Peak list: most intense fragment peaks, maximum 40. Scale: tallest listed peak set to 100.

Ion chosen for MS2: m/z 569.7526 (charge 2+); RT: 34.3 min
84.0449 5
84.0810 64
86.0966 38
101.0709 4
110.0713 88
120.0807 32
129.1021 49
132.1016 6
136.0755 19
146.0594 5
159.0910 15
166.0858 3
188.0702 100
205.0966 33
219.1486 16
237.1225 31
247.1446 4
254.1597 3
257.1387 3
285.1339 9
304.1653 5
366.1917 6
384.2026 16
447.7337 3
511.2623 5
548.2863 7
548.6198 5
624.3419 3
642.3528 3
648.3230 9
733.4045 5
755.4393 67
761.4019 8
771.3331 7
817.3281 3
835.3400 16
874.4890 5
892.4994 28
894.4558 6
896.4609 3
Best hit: TYM[+15.9949]GHTGAVW
Confidence in the match: tentative, 60%
Lower-ranked matches: none of these [tentative, 40%]
Neutral mass: 1137.491 Da
Marked peaks: 205.10: y1, 304.17: y2, 835.34: b8, 817.33: b8-18, 237.12: a2, 110.07: imm H, 136.08: imm Y, 159.09: imm W
Probable co-eluting peptide: VFHPRQELI, charge 2, m/z 569.82; its peaks: 132.10: y1, 247.14: b2, 384.20: b3, 755.44: y6, 892.50: y7, 894.46: b7

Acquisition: The specimen is from Homo sapiens. No digest: the peptides were measured without adding a protease. The instrument used was Q Exactive.